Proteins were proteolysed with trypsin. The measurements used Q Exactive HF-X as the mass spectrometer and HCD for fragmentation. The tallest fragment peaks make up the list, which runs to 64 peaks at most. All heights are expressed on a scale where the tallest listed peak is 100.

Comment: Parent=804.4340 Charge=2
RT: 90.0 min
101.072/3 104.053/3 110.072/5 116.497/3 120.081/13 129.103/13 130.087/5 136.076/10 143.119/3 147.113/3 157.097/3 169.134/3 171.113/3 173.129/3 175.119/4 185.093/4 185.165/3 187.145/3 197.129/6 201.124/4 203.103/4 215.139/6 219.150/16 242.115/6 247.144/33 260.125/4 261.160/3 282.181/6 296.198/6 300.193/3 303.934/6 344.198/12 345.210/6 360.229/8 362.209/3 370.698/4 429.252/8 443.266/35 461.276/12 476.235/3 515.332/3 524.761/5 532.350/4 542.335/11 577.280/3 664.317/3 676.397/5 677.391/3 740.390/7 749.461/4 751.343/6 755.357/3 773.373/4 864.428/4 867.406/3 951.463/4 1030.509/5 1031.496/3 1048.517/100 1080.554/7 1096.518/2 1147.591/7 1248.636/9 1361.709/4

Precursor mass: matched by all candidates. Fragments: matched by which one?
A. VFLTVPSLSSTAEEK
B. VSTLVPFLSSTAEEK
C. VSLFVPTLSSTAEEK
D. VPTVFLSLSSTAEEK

A. b and y ions with a match: 15 for A, 6 for B, 7 for C and 8 for D.

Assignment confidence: high, 99%
Annotation:
| m/z | ion |
|---|---|
| 120.081 | imm(F) |
| 129.103 | y1-H2O |
| 130.087 | y1-NH3 |
| 147.113 | y1 |
| 157.097 | int. PS-CO |
| 169.134 | int. VP-CO |
| 173.129 | int. TV-CO |
| 185.093 | int. PS |
| 187.145 | int. LT-CO |
| 197.129 | int. VP |
| 201.124 | int. TV |
| 215.139 | int. LT |
| 219.150 | a2 |
| 242.115 | int. STA-H2O |
| 247.144 | b2 |
| 260.125 | int. STA |
| 261.160 | int. FL |
| 344.198 | int. FLT-H2O |
| 360.229 | b3 |
| 362.209 | int. FLT |
| 443.266 | b4-H2O |
| 461.276 | b4 |
| 476.235 | y4 |
| 524.761 | y10 2+ |
| 542.335 | b5-H2O |
| 577.280 | y5 |
| 664.317 | y6 |
| 751.343 | y7 |
| 864.428 | y8 |
| 951.463 | y9 |
| 1030.509 | y10-H2O |
| 1031.496 | y10-NH3 |
| 1048.517 | y10 |
| 1147.591 | y11 |
| 1248.636 | y12 |
| 1361.709 | y13 |